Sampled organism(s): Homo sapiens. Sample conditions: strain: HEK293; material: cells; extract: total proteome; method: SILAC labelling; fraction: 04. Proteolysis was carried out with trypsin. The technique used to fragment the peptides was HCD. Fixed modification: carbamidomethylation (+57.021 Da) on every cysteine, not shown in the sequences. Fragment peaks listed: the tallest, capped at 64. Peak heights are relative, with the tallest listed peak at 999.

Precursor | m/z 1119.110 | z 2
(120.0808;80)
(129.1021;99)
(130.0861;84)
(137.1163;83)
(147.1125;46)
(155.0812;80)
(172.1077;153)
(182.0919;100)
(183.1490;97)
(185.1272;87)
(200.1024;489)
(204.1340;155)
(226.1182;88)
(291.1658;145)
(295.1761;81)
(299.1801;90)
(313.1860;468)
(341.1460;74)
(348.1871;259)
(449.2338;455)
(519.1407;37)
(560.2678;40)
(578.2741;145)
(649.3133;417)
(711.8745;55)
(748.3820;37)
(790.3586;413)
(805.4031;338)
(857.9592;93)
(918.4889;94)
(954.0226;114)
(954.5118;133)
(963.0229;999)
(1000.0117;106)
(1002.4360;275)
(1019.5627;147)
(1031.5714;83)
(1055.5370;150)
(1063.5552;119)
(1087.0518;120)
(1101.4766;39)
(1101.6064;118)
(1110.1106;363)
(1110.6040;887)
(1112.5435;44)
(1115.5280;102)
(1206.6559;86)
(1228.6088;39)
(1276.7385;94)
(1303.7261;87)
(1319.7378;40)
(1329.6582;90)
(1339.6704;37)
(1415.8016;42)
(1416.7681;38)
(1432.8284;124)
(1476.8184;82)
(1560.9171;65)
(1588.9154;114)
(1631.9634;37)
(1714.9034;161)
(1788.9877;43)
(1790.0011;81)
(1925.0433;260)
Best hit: QAIPIGLQNRDIIGVAETGSGK [0.98]
Modified residues: none; Molecular formula: C96H165N29O32; Monoisotopic mass: 2236.2175 Da; Taxon: Homo sapiens; Measured neutral mass: 2236.205 Da
Peak identities:
ion	m/z
y19++	963.0229
prec-NH3++	1110.6040
b2+	200.1024
b3+	313.1860
y5+	449.2338
y7+	649.3133
prec-H2O++	1110.1106
y9+	805.4031
y19+	1925.0433
y4+	348.1871
y17+	1714.9034
y2+	204.1340
a2+	172.1077
y20++	1019.5627
y3+	291.1658
y6+	578.2741
y19-NH3++	954.5118
b13+	1432.8284
y19-H2O++	954.0226
b15+	1588.9154
b2-H2O+	182.0919
y1-H2O+	129.1021
y10+	918.4889
y17++	857.9592
internal AI	185.1272
b11+	1206.6559
y1-NH3+	130.0861
y11+	1031.5714
b17+ isotope	1790.0011
b3-H2O+	295.1761
a15+	1560.9171
y1+	147.1125
b17+	1788.9877
b13-NH3+	1415.8016
y6-H2O+	560.2678
b12+	1319.7378
y8+	748.3820